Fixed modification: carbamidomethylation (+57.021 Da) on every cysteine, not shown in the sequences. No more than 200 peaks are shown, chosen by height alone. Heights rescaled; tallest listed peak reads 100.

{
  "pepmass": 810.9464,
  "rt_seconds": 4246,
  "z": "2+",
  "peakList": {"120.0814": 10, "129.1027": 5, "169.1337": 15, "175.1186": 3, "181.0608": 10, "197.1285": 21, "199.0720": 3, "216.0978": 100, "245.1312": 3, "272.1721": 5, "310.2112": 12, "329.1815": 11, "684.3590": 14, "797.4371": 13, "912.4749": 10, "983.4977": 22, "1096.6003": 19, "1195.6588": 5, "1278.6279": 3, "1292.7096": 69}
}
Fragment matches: 120.0814 Imm-F, 169.1337 int PV-28, 175.1186 y1, 197.1285 int PV, 199.0720 b2-17, 216.0978 b2, 272.1721 y2, 310.2112 int IPV, 329.1815 b3, 684.3590 y5, 797.4371 y6, 912.4749 y7, 983.4977 y8, 1096.6003 y9, 1195.6588 y10, 1292.7096 y11
Leading candidate: SQIPVIADIHFQPR
Confidence: confident
PTMs: none | Molecular formula: C74H117N21O20 | Error: -0.1 ppm | Explained intensity: 94% | Bonds covered: 10 of 13 | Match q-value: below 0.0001 | Observed mass: 1619.878 Da | Residues the ladder does not order: S1-Q2, H10-Q12

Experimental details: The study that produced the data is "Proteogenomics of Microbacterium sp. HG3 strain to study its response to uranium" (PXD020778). Species of origin: Microbacterium sp. Experimental condition: strain: HG3. The proteins underwent trypsin digestion. Data acquired on Q Exactive HF.